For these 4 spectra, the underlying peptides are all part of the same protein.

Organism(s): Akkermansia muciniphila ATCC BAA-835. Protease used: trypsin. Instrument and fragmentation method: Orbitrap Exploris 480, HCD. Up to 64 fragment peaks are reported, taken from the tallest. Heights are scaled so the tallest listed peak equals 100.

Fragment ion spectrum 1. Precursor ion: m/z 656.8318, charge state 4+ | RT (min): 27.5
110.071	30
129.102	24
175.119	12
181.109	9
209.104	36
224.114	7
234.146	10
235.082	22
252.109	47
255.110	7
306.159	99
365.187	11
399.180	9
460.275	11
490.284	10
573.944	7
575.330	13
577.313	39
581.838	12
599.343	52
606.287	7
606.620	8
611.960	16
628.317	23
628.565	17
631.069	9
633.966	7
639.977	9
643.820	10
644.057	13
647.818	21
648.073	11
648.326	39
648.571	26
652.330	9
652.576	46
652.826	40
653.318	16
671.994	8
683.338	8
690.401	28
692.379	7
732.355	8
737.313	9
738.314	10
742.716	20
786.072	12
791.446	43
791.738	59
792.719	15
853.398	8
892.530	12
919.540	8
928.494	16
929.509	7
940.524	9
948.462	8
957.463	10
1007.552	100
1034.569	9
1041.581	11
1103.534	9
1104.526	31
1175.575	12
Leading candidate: NHFYRFPGVDNDKDKTLSAMLR 0.99
Ions assigned:
110.071	30	imm H
129.102	24	n/a
175.119	12	y1+
181.109	9	n/a
209.104	36	n/a
224.114	7	a2+
234.146	10	n/a
235.082	22	b2-NH3+
252.109	47	b2+
255.110	7	n/a
306.159	99	n/a
365.187	11	n/a
399.180	9	b3+
460.275	11	y8++
490.284	10	y4+
573.944	7	n/a
575.330	13	n/a
577.313	39	y5+
581.838	12	y10++
599.343	52	n/a
606.287	7	n/a
606.620	8	n/a
611.960	16	b15+++
628.317	23	y21++++
628.565	17	y21++++ isotope
631.069	9	n/a
633.966	7	n/a
639.977	9	n/a
643.820	10	n/a
644.057	13	n/a
647.818	21	n/a
648.073	11	n/a
648.326	39	n/a
648.571	26	n/a
652.330	9	precursor-H2O++++
652.576	46	precursor-NH3++++
652.826	40	precursor-NH3++++ isotope
653.318	16	n/a
671.994	8	n/a
683.338	8	b17+++
690.401	28	y6+
692.379	7	n/a
732.355	8	n/a
737.313	9	n/a
738.314	10	n/a
742.716	20	y19+++
786.072	12	n/a
791.446	43	y7+
791.738	59	y20+++
792.719	15	n/a
853.398	8	b14++
892.530	12	n/a
919.540	8	y8+
928.494	16	n/a
929.509	7	n/a
940.524	9	n/a
948.462	8	n/a
957.463	10	n/a
1007.552	100	n/a
1034.569	9	y9+
1041.581	11	n/a
1103.534	9	b19++
1104.526	31	n/a
1175.575	12	n/a
Apparently also in the isolation window: DRIPVPTIDMR, charge 2, m/z 656.86; its peaks: y2+ 306.159, b8+ 892.530, y8+ 928.494, b9+ 1007.552, y9+ 1041.581

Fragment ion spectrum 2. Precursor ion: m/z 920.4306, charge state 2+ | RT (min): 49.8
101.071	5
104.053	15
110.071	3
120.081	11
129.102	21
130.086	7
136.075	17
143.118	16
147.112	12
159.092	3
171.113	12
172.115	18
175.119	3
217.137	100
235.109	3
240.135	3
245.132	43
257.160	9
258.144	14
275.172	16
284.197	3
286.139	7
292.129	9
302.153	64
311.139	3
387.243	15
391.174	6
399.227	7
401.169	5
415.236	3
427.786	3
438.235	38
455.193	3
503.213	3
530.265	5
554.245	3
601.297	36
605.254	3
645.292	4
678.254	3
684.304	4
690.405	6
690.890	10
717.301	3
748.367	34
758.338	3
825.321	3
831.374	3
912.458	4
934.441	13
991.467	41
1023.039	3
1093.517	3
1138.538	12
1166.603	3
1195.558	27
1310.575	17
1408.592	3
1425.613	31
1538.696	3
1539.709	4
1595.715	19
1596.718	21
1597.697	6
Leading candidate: MLGLDDGFGWFYYQK 0.90
Ions assigned:
101.071	5	imm Q
104.053	15	imm M
110.071	3	n/a
120.081	11	imm F
129.102	21	y1-H2O+
130.086	7	y1-NH3+
136.075	17	imm Y
143.118	16	internal LG-CO
147.112	12	y1+
159.092	3	imm W
171.113	12	internal LG
172.115	18	n/a
175.119	3	n/a
217.137	100	a2+
235.109	3	n/a
240.135	3	n/a
245.132	43	b2+
257.160	9	y2-H2O+
258.144	14	y2-NH3+
275.172	16	y2+
284.197	3	internal LGL
286.139	7	internal GLD
292.129	9	internal YQ
302.153	64	b3+
311.139	3	internal FY
387.243	15	a4+
391.174	6	internal FGW
399.227	7	internal LGLD
401.169	5	internal GLDD
415.236	3	b4+
427.786	3	n/a
438.235	38	y3+
455.193	3	internal YYQ
503.213	3	n/a
530.265	5	b5+
554.245	3	n/a
601.297	36	y4+
605.254	3	n/a
645.292	4	b6+
678.254	3	n/a
684.304	4	b7-H2O+
690.405	6	n/a
690.890	10	n/a
717.301	3	n/a
748.367	34	y5+
758.338	3	n/a
825.321	3	n/a
831.374	3	b8-H2O+
912.458	4	n/a
934.441	13	y6+
991.467	41	y7+
1023.039	3	n/a
1093.517	3	n/a
1138.538	12	y8+
1166.603	3	n/a
1195.558	27	y9+
1310.575	17	y10+
1408.592	3	y11-NH3+
1425.613	31	y11+
1538.696	3	y12+
1539.709	4	y12+ isotope
1595.715	19	y13+
1596.718	21	y13+ isotope
1597.697	6	n/a

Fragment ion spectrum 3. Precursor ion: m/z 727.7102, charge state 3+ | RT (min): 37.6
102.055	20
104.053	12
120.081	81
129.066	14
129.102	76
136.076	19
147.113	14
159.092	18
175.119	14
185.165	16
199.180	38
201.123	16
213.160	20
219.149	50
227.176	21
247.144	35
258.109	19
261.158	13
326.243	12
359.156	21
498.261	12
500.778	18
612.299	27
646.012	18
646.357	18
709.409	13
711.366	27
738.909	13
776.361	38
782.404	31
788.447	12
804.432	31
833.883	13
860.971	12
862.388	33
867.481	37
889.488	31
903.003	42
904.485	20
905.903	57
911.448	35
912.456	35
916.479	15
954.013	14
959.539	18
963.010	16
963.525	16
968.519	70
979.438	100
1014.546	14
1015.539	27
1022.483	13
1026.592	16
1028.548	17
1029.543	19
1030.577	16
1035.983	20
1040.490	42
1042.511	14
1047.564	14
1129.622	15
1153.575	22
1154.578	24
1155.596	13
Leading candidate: KDDPKMTVLLEEAVNSYTK 0.99
Ions assigned:
102.055	20	imm E
104.053	12	imm M
120.081	81	n/a
129.066	14	n/a
129.102	76	y1-H2O+
136.076	19	imm Y
147.113	14	y1+
159.092	18	n/a
175.119	14	n/a
185.165	16	n/a
199.180	38	n/a
201.123	16	n/a
213.160	20	n/a
219.149	50	n/a
227.176	21	n/a
247.144	35	n/a
258.109	19	n/a
261.158	13	n/a
326.243	12	n/a
359.156	21	b3+
498.261	12	y4+
500.778	18	n/a
612.299	27	y5+
646.012	18	n/a
646.357	18	n/a
709.409	13	n/a
711.366	27	y6+
738.909	13	n/a
776.361	38	n/a
782.404	31	y7+
788.447	12	n/a
804.432	31	n/a
833.883	13	n/a
860.971	12	n/a
862.388	33	n/a
867.481	37	n/a
889.488	31	n/a
903.003	42	n/a
904.485	20	n/a
905.903	57	n/a
911.448	35	y8+
912.456	35	y8+ isotope
916.479	15	n/a
954.013	14	n/a
959.539	18	n/a
963.010	16	n/a
963.525	16	n/a
968.519	70	n/a
979.438	100	n/a
1014.546	14	n/a
1015.539	27	n/a
1022.483	13	y9-H2O+
1026.592	16	n/a
1028.548	17	b9+
1029.543	19	b9+ isotope
1030.577	16	n/a
1035.983	20	n/a
1040.490	42	y9+
1042.511	14	n/a
1047.564	14	n/a
1129.622	15	n/a
1153.575	22	y10+
1154.578	24	y10+ isotope
1155.596	13	n/a

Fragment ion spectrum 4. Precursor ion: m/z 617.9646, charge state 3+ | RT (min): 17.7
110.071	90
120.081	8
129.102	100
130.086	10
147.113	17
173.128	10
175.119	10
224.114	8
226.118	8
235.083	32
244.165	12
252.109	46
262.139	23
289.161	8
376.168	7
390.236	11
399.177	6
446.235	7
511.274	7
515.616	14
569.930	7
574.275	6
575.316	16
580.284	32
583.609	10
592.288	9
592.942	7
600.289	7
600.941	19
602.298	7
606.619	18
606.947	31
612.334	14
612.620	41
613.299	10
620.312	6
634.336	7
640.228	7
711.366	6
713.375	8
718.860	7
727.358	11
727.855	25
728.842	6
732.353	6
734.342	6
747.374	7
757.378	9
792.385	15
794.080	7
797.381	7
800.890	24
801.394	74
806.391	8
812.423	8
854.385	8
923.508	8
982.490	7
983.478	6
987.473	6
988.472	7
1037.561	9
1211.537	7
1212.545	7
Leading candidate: NHFYRFPGVDNDKDK 0.99
Ions assigned:
110.071	90	imm H
120.081	8	imm F
129.102	100	y1-H2O+
130.086	10	y1-NH3+
147.113	17	y1+
173.128	10	n/a
175.119	10	n/a
224.114	8	a2+
226.118	8	n/a
235.083	32	b2-NH3+
244.165	12	n/a
252.109	46	b2+
262.139	23	y2+
289.161	8	n/a
376.168	7	n/a
390.236	11	y3+
399.177	6	b3+
446.235	7	n/a
511.274	7	n/a
515.616	14	n/a
569.930	7	n/a
574.275	6	n/a
575.316	16	n/a
580.284	32	n/a
583.609	10	n/a
592.288	9	n/a
592.942	7	n/a
600.289	7	n/a
600.941	19	n/a
602.298	7	n/a
606.619	18	n/a
606.947	31	n/a
612.334	14	n/a
612.620	41	n/a
613.299	10	n/a
620.312	6	n/a
634.336	7	n/a
640.228	7	n/a
711.366	6	n/a
713.375	8	n/a
718.860	7	n/a
727.358	11	y12++
727.855	25	n/a
728.842	6	n/a
732.353	6	n/a
734.342	6	n/a
747.374	7	n/a
757.378	9	n/a
792.385	15	n/a
794.080	7	n/a
797.381	7	n/a
800.890	24	y13++
801.394	74	n/a
806.391	8	n/a
812.423	8	n/a
854.385	8	n/a
923.508	8	n/a
982.490	7	n/a
983.478	6	n/a
987.473	6	y9+
988.472	7	y9+ isotope
1037.561	9	n/a
1211.537	7	n/a
1212.545	7	n/a

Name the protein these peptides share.
Tetratricopeptide TPR_2 repeat protein (Amuc_0544, B2UP12).

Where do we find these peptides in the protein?
MLGLDDGFGWFYYQK (68-82), KDDPKMTVLLEEAVNSYTK (704-722), NHFYRFPGVDNDKDK (742-756), NHFYRFPGVDNDKDKTLSAMLR (742-763).

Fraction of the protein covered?
Residues covered: 56; residues in the protein: 1077; coverage: 5%.